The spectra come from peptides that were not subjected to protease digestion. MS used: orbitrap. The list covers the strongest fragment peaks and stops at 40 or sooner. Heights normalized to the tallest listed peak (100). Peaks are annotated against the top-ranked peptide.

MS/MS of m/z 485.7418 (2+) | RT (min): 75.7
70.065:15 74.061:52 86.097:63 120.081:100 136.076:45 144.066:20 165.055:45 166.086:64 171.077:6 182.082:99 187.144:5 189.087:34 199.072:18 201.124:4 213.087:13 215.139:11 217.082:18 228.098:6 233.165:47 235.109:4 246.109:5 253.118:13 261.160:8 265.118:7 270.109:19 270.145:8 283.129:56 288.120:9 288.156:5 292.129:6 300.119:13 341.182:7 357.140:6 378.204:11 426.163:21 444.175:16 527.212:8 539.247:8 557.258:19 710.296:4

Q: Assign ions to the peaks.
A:
y1	182.082
imm(L/I)	86.097
y2	283.129
imm(T)	74.061
imm(Y)	136.076
a2	189.087
b6-H2O	557.258
b3-H2O	270.109
b2-H2O	199.072
b2	217.082
b5-H2O	444.175
LT internal	215.139
y3-H2O	378.204
b3	288.120
SSI-H2O internal	270.145
y2-H2O	265.118
ASS-H2O internal	228.098
b4-H2O	357.140
LT-CO internal	187.144
ASS internal	246.109
SSI internal	288.156
SI internal	201.124

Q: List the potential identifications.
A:
1. DTASSILTY: very strong

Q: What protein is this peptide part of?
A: Dystonin (DST, Q03001), residues 1808 to 1816.